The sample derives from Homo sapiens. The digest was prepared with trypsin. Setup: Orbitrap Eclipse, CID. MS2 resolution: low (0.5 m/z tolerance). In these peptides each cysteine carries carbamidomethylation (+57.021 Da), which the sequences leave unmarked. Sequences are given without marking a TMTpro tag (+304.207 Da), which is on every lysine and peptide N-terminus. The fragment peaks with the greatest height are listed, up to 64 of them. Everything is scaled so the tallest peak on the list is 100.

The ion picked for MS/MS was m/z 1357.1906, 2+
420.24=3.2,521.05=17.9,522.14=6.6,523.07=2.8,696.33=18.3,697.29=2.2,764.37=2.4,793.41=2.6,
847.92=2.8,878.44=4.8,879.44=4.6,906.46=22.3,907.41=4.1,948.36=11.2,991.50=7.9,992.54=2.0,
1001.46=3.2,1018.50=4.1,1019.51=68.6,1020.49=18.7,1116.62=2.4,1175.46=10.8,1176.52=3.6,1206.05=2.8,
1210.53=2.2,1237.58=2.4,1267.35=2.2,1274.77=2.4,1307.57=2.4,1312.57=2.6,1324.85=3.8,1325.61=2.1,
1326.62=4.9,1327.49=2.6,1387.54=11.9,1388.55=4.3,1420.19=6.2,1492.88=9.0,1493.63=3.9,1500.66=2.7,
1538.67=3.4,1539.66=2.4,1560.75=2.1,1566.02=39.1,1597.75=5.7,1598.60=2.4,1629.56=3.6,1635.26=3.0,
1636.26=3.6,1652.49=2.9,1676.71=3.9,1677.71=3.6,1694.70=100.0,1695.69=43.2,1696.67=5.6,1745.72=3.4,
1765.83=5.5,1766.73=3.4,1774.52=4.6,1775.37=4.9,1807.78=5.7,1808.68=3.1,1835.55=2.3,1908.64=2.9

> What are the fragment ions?
- b1, 420.24
- b3, 696.33
- b3 M+1, 697.29
- b4, 793.41
- y15^2+, 847.92
- a5, 878.44
- b5, 906.46
- b5 M+1, 907.41
- y8, 948.36
- a6, 991.50
- b6-18, 1001.46
- b6, 1019.51
- b6 M+1, 1020.49
- b7, 1116.62
- y10, 1175.46
- y10 M+1, 1176.52
- b9, 1326.62
- b9 M+1, 1327.49
- y12, 1387.54
- y12 M+1, 1388.55
- y13, 1500.66
- b11, 1538.67
- b11 M+1, 1539.66
- y14, 1597.75
- y14 M+1, 1598.60
- y15-18, 1676.71
- y15, 1694.70
- y15 M+1, 1695.69
- b13, 1765.83
- b13 M+1, 1766.73
- y16, 1807.78
- y16 M+1, 1808.68

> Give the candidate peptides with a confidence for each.
DFEPLLPPLPDNIPESEEAMR
Conf.: 0.99

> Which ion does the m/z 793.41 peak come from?
The peak at m/z 793.41 belongs to b4, i.e. the first 4 residues (DFEP), charge 1+.

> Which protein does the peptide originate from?
MAGUK p55 subfamily member 4 (MPP4, Q96JB8), residues 133 to 153.

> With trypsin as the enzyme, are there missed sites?
Missed sites: 0.

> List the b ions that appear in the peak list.
b1, b3, b4, b5, b6, b7, b9, b11 and b13.